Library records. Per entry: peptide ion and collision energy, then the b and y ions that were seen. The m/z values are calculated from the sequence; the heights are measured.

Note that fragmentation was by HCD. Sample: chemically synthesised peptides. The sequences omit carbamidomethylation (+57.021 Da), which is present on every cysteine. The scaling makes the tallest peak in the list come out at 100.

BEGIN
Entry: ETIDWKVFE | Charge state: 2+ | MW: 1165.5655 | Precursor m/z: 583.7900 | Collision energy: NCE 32
|Peak m/z|height [%]|Ion|
|:---|:---|:---|
|148.060|84|y1|
|231.098|45|b2|
|295.129|92|y2|
|344.182|2|b3|
|387.195|2|b6²⁺|
|394.197|6|y3|
|412.203|10|y6²⁺|
|459.209|7|b4|
|468.745|3|y7²⁺|
|522.292|84|y4|
|645.288|6|b5|
|708.372|79|y5|
|773.383|3|b6|
|823.398|100|y6|
|872.451|22|b7|
|936.483|30|y7|
|1019.520|4|b8|
|1037.530|4|y8|
END

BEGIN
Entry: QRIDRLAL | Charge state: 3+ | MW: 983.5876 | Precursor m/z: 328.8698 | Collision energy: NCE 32
|Peak m/z|height [%]|Ion|
|:---|:---|:---|
|132.102|48|y1|
|203.139|11|y2|
|285.167|13|b2|
|335.193|100|b5²⁺|
|391.735|17|b6²⁺|
|398.251|7|b3|
|427.254|9|b7²⁺|
|428.772|4|y7²⁺|
|472.324|14|y4|
|513.278|32|b4|
|587.351|27|y5|
|700.435|13|y6|
END

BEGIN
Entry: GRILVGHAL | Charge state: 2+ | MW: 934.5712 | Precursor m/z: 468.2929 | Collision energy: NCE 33
|Peak m/z|height [%]|Ion|
|:---|:---|:---|
|132.102|6|y1|
|203.139|9|y2|
|214.130|3|b2|
|298.698|1|b6²⁺|
|327.214|1|b3|
|340.198|4|y3|
|367.227|67|b7²⁺|
|397.219|3|y4|
|402.746|17|b8²⁺|
|440.298|5|b4|
|496.288|2|y5|
|539.366|14|b5|
|596.388|100|b6|
|609.372|1|y6|
|722.456|1|y7|
|733.447|14|b7|
|804.484|1|b8|
END

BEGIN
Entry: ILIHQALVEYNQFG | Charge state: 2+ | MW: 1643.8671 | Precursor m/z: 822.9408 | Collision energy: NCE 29
|Peak m/z|height [%]|Ion|
|:---|:---|:---|
|223.108|32|y2|
|227.175|12|b2|
|351.166|13|y3|
|444.787|6|b8²⁺|
|465.209|7|y4|
|477.318|17|b4|
|509.308|19|b9²⁺|
|590.840|7|b10²⁺|
|605.377|27|b5|
|628.273|4|y5|
|647.861|14|b11²⁺|
|676.414|60|b6|
|711.891|48|b12²⁺|
|785.425|10|b13²⁺|
|789.498|75|b7|
|888.567|90|b8|
|1017.609|100|b9|
|1180.672|29|b10|
|1294.715|25|b11|
|1422.774|14|b12|
END

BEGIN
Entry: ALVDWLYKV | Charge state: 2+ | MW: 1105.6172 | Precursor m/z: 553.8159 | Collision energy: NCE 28
|Peak m/z|height [%]|Ion|
|:---|:---|:---|
|118.086|6|y1|
|185.128|75|b2|
|246.181|29|y2|
|284.197|8|b3|
|354.708|3|y5²⁺|
|399.224|7|b4|
|409.245|24|y3|
|461.755|5|y7²⁺|
|518.297|2|y8²⁺|
|522.329|12|y4|
|585.303|7|b5|
|698.387|8|b6|
|708.408|28|y5|
|823.435|66|y6|
|861.451|5|b7|
|922.503|100|y7|
|989.545|1|b8|
|1035.587|5|y8|
END

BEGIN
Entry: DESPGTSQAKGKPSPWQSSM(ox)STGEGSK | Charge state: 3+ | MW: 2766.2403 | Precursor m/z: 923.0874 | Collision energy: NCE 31
|Peak m/z|height [%]|Ion|
|:---|:---|:---|
|147.113|8|y1|
|234.145|8|y2|
|245.077|100|b2|
|291.166|38|y3|
|332.109|40|b3|
|420.209|4|y4|
|477.230|20|y5|
|578.278|10|y6|
|587.231|9|b6|
|665.310|12|y7|
|674.263|6|b7|
|699.304|43|y13²⁺|
|802.321|6|b8|
|812.345|8|y8|
|827.397|5|b16²⁺|
|883.904|24|y17²⁺|
|891.426|7|b17²⁺|
|899.378|20|y9|
|947.952|19|y18²⁺|
|983.470|27|y19²⁺|
|986.410|40|y10|
|1047.500|10|y20²⁺|
|1091.016|29|y21²⁺|
|1114.468|21|y11|
|1170.050|24|y23²⁺|
|1186.570|40|b12|
|1218.577|50|y24²⁺|
|1239.048|6|b24²⁺|
|1262.093|11|y25²⁺|
|1300.547|6|y12|
|1370.655|9|b14|
|1397.600|16|y13|
|1484.632|5|y14|
|1581.685|12|y15|
END

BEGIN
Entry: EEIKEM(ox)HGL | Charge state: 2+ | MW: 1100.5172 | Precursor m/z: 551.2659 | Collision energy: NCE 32
|Peak m/z|height [%]|Ion|
|:---|:---|:---|
|132.102|7|y1|
|189.123|24|y2|
|259.092|100|b2|
|326.182|48|y3|
|365.681|30|y6²⁺|
|372.177|8|b3|
|422.223|55|y7²⁺|
|457.208|18|b7²⁺|
|473.218|19|y4|
|485.719|36|b8²⁺|
|486.745|11|y8²⁺|
|602.260|39|y5|
|629.314|8|b5|
|730.355|79|y6|
|776.349|8|b6|
|843.439|39|y7|
|913.408|4|b7|
|970.430|5|b8|
END

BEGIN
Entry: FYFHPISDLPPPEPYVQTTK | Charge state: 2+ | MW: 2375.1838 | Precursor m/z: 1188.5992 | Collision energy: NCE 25
|Peak m/z|height [%]|Ion|
|:---|:---|:---|
|349.208|4|y3|
|477.267|7|y4|
|576.335|2|y5|
|595.266|39|b4|
|805.403|11|b6|
|836.451|22|y7|
|891.470|9|y16²⁺|
|900.935|2|b15²⁺|
|959.999|27|y17²⁺|
|1007.462|27|b8|
|1033.533|10|y18²⁺|
|1062.547|2|y9|
|1065.023|3|b18²⁺|
|1115.546|3|b19²⁺|
|1120.546|94|b9|
|1159.599|15|y10|
|1217.599|15|b10|
|1256.652|100|y11|
|1369.736|23|y12|
|1540.747|12|b13|
|1571.795|4|y14|
|1781.932|24|y16|
|1899.932|2|b16|
END

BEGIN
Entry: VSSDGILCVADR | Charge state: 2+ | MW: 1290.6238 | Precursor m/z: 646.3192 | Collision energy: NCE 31
|Peak m/z|height [%]|Ion|
|:---|:---|:---|
|175.119|29|y1|
|187.108|28|b2|
|290.146|8|y2|
|361.183|20|y3|
|367.187|4|y6²⁺|
|389.167|4|b4|
|446.188|4|b5|
|460.251|10|y4|
|553.269|3|y10²⁺|
|559.272|8|b6|
|620.282|59|y5|
|733.366|100|y6|
|846.450|15|y7|
|903.472|35|y8|
|1018.499|19|y9|
|1105.531|30|y10|
|1192.563|20|y11|
END

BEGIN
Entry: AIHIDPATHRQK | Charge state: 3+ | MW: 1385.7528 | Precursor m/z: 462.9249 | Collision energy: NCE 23
|Peak m/z|height [%]|Ion|
|:---|:---|:---|
|147.113|2|y1|
|185.128|5|b2|
|275.171|1|y2|
|284.669|2|y4²⁺|
|322.187|15|b3|
|324.179|1|b6²⁺|
|335.193|4|y5²⁺|
|359.698|1|b7²⁺|
|370.712|1|y6²⁺|
|419.238|100|y7²⁺|
|431.272|2|y3|
|435.271|2|b4|
|476.752|9|y8²⁺|
|478.751|1|b9²⁺|
|533.294|32|y9²⁺|
|550.298|35|b5|
|556.802|1|b10²⁺|
|568.331|3|y4|
|601.823|41|y10²⁺|
|620.831|1|b11²⁺|
|647.351|1|b6|
|658.365|1|y11²⁺|
|669.379|3|y5|
|718.388|1|b7|
|740.416|1|y6|
|837.469|1|y7|
|952.496|1|y8|
END